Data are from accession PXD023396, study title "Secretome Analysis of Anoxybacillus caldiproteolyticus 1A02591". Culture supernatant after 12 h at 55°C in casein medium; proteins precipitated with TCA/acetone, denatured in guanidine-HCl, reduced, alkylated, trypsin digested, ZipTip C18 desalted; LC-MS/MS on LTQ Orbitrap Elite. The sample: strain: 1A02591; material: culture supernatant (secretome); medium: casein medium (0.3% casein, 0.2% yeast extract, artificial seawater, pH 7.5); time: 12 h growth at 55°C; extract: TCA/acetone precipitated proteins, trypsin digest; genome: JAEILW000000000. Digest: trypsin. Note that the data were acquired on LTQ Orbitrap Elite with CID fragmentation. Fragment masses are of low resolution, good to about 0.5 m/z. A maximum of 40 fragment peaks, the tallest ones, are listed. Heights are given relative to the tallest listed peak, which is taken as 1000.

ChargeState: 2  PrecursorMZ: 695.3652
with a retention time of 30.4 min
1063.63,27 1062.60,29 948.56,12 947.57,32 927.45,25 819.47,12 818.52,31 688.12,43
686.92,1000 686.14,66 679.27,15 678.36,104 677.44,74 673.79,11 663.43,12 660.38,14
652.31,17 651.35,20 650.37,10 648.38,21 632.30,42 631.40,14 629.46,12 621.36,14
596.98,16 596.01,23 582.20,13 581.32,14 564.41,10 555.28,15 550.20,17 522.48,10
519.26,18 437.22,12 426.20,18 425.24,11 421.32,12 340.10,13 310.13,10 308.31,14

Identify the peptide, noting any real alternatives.
QAKDEGIEVTTAK - firm

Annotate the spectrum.
- y11^2, 596.01
- y6, 648.38
- y8, 818.52
- y8 isotope, 819.47
- y9, 947.57
- y9 isotope, 948.56
- y10, 1062.60

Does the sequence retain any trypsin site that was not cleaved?
Yes, 1; the enzyme did not cut after K3.

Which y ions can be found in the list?
y6, y8, y9, y10 and y11.